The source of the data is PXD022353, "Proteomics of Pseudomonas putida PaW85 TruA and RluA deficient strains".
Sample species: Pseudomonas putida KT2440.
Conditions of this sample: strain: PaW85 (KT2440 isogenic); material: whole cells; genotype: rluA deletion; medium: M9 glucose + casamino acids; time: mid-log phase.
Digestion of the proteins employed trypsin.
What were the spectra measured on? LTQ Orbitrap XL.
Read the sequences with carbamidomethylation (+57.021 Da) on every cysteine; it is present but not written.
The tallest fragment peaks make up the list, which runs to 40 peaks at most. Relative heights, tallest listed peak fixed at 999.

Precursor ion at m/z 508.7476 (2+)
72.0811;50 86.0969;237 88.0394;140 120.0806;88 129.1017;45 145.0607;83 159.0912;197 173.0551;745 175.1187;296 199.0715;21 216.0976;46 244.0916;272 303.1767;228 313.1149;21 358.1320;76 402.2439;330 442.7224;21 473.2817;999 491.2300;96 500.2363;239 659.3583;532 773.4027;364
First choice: DGANWAVQR
Chance of being right: 99%
Other contenders: none
Matched intensity: 90%
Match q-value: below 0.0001
From protein: Uncharacterized protein (PP_1246, Q88NG3)
Location: 425-433
Precursor neutral mass: 1015.481 Da
Order not shown by the fragments: D1-G2
Ion assignments: imm(V) (72.08) | a1 (88.04) | a2 (145.06) | imm(W) (159.09) | b2 (173.06) | y1 (175.12) | a3 (216.10) | b3 (244.09) | y2 (303.18) | b4 (358.13) | y3 (402.24) | y8-NH3^2+ (442.72) | y4 (473.28) | prec-NH3^2+ (500.24) | y5 (659.36) | y6 (773.40)